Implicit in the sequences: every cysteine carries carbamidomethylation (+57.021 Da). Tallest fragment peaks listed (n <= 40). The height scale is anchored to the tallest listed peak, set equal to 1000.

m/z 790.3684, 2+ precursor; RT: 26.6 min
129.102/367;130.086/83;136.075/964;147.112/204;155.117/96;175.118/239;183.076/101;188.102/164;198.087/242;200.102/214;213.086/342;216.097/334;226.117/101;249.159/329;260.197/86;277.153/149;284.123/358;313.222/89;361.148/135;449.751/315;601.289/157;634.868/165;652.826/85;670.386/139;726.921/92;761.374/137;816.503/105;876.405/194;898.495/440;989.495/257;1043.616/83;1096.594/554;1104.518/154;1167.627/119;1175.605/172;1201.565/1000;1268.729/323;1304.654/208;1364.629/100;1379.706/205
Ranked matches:
#1 NTYPDLDETEGVAR, probability 0.99
Chemical formula: C66H102N18O27 | Matched intensity: 46% | Bond coverage: 7 of 13 | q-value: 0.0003 | Observed mass: 1578.722 Da
Explained peaks:
129.102/367 (?);130.086/83 (?);136.075/964 (imm. Y);147.112/204 (?);155.117/96 (?);175.118/239 (y1);183.076/101 (?);188.102/164 (a2);198.087/242 (b2-H2O);200.102/214 (?);213.086/342 (int PD);216.097/334 (b2);226.117/101 (?);249.159/329 (?);260.197/86 (?);277.153/149 (?);284.123/358 (?);313.222/89 (?);361.148/135 (b3-H2O);449.751/315 (?);601.289/157 (y11²⁺);634.868/165 (?);652.826/85 (?);670.386/139 (?);726.921/92 (?);761.374/137 (y7);816.503/105 (?);876.405/194 (y8);898.495/440 (?);989.495/257 (y9);1043.616/83 (?);1096.594/554 (?);1104.518/154 (y10);1167.627/119 (?);1175.605/172 (?);1201.565/1000 (y11);1268.729/323 (?);1304.654/208 (?);1364.629/100 (y12);1379.706/205 (?)
Likely interfering peptide: AQPDAPTPPSSELIR, 2+, precursor 789.91. Ions: b2 200.102, y8 898.495, y10 1096.594, y11 1167.627, y13 1379.706

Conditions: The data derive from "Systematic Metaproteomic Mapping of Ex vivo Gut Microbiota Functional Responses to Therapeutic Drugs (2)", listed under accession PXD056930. Conditions of this sample: organism: human gut metagenome; material: feces (ex vivo cultured gut microbiota). Digestion of the proteins employed trypsin. For these measurements the instrument was Orbitrap Exploris 480 and fragmentation was done by HCD.